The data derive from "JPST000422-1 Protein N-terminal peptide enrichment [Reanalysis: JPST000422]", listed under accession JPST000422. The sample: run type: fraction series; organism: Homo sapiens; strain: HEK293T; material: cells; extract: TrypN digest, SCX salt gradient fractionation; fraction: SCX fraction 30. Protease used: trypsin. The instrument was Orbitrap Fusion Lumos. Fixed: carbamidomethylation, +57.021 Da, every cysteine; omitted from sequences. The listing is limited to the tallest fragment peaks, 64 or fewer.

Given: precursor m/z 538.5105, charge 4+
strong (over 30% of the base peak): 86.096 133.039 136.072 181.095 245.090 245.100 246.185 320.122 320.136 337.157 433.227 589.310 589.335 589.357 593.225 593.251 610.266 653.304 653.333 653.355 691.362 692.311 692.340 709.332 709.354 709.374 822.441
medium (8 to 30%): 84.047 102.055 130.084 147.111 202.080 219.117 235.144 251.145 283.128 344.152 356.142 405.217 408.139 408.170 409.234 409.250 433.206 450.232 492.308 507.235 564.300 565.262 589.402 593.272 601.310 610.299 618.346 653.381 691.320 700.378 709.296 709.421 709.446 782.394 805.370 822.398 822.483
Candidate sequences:
1. QAHLCVLASNCDEPM(ox)YVK, probability 99%
Mods: oxidation on M15; Elemental formula: C90H143N25O30S3; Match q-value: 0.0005; Neutral mass: 2150.013 Da; Order not fixed by the main ion series: Q1-H3, A8-D12, P14-M15
Peak annotations: 84.047: Imm-E-H2O, 86.096: Imm-L/I, 102.055: Imm-E, 130.084: y(1)-NH3, 147.111: y(1), 246.185: y(2), 320.136: b(3)-NH3, 337.157: b(3), 409.250: y(3), 433.227: b(4)-NH3, 450.232: b(4), 507.235: int. PM(ox)YV, 589.335: y(5)-CH4SO, 593.251: b(5)-NH3, 610.266: b(5), 653.333: y(5), 691.320: b(6)-H2O, 692.311: b(6)-NH3, 709.354: b(6), 782.394: y(6), 805.370: b(7)-NH3, 822.441: b(7)